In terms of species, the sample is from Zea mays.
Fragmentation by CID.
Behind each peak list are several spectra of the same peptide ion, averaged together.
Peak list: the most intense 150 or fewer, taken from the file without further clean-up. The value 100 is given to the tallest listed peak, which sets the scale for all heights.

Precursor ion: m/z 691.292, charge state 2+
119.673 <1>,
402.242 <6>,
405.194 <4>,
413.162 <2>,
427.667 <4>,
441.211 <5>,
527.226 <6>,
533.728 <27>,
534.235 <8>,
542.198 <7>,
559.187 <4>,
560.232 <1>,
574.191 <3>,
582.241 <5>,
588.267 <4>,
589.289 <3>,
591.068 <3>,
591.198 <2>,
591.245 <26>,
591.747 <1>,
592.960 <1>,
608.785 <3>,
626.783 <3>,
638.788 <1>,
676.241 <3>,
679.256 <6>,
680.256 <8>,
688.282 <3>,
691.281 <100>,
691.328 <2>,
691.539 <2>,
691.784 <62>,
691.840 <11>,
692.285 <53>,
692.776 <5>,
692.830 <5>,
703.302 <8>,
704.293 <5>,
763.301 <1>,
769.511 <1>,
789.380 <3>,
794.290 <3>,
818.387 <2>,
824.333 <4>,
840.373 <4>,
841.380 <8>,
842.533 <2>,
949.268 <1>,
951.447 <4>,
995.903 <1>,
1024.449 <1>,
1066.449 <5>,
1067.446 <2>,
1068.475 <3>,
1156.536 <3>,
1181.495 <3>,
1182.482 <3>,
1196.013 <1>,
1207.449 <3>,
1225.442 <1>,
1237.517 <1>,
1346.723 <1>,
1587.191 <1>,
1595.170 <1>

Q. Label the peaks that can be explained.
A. [(413.162, "b4"), (441.211, "y3"), (533.728, "y8^2"), (534.235, "y8^2 13C"), (542.198, "b5"), (582.241, "y9-H2O^2"), (588.267, "y4"), (591.245, "y9^2"), (591.747, "y9^2 13C"), (679.256, "b6"), (691.281, "precursor^2"), (691.784, "precursor^2 13C"), (692.285, "precursor^2 13C2"), (692.776, "precursor^2 13C3"), (703.302, "y5"), (763.301, "int. PEHDFH"), (794.290, "b7"), (840.373, "y6"), (1066.449, "y8"), (1067.446, "y8 13C"), (1181.495, "y9"), (1182.482, "y9 13C"), (1207.449, "b10")]

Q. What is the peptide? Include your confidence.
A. AEDPEHDFHER
P(correct): 99%

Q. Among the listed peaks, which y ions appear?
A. y3, y4, y5, y6, y8 and y9.

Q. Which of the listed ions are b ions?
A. b4, b5, b6, b7 and b10.

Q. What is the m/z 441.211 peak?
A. Identity of m/z 441.211: y3 - the last 3 residues (HER), charge 1+.